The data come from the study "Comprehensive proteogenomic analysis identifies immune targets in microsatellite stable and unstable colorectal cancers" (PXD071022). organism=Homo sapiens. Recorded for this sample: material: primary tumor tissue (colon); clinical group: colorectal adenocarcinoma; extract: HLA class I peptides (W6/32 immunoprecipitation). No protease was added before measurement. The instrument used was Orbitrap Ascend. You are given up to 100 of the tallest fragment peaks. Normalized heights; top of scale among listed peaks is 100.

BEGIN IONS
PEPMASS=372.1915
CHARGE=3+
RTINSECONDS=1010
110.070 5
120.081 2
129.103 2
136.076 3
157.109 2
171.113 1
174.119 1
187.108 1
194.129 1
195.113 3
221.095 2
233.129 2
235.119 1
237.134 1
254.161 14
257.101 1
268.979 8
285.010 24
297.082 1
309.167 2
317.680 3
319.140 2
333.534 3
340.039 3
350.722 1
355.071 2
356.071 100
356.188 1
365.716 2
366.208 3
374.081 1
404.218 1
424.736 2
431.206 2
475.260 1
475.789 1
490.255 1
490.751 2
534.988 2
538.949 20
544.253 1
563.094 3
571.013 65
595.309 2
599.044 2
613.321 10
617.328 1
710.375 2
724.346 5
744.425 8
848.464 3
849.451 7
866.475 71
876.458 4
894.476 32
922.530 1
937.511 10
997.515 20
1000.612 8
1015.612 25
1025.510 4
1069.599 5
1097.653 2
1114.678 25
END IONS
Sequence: RPHSRPYMA
Reliability: strong, 90%
Not ruled out: none in contention
Precursor error: +2.2 ppm
Share of listed intensity explained: 32%
From protein: Cathepsin G (CTSG, P08311)
Protein positions: 28-36
Taxon: Homo sapiens
Stretches of unproven order: R1-P2, S4-R5
Annotation:
110.070 → imm. H
136.076 → imm. Y
187.108 → b3-H2O++
221.095 → y2
237.134 → b2-NH3
254.161 → b2
309.167 → b5-NH3++
317.680 → b5++
366.208 → b6++
431.206 → y7++
617.328 → b5-NH3
724.346 → y6
866.475 → a7
876.458 → b7-H2O
894.476 → b7
997.515 → a8
1025.510 → b8